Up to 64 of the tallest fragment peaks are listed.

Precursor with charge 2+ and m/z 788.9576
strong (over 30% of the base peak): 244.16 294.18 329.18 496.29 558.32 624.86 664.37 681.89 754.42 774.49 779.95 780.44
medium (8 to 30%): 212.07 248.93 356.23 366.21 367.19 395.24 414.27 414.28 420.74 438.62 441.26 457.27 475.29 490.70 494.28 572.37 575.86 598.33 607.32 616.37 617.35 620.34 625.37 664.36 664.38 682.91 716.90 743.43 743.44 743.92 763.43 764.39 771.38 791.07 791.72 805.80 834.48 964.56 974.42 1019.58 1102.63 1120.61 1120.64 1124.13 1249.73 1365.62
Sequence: TLNKTGKAVSYLGPK
ID confidence: 99%
Mods: none | Elemental formula: C71H121N19O21 | Calculated mass: 1575.8984 Da | Intensity explained: 44% | Bond coverage: 9 of 14 | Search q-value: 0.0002 | Protein match: Copper transport protein ATOX1 (Atox1, O08997) | Species: Mus musculus | Order taken from the database: T1-L2, G6-K7, S10-Y11, L12-G13, P14-K15
Assigned peaks:
681.89,y13 2+
779.95,precursor-H2O 2+
780.44,precursor-NH3 2+
244.16,y2
624.86,y12 2+
558.32,b5
329.18,b3
1019.58,y10
457.27,b4
356.23,internal-LNK
1120.64,y11
414.27,y4
763.43,y7
1102.63,y11-H2O
616.37,y12-NH3 2+
598.33,b6-NH3
834.48,y8
743.44,b7
664.36,y6

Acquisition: The sample analysed here came from Mus musculus. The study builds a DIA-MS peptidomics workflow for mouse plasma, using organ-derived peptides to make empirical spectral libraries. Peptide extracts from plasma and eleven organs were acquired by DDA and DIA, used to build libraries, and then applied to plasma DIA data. Sample conditions: material: kidney; extract: endogenous peptide extract. Keep in mind that nobody digested this sample with a protease before measuring it. The spectra were recorded on timsTOF HT.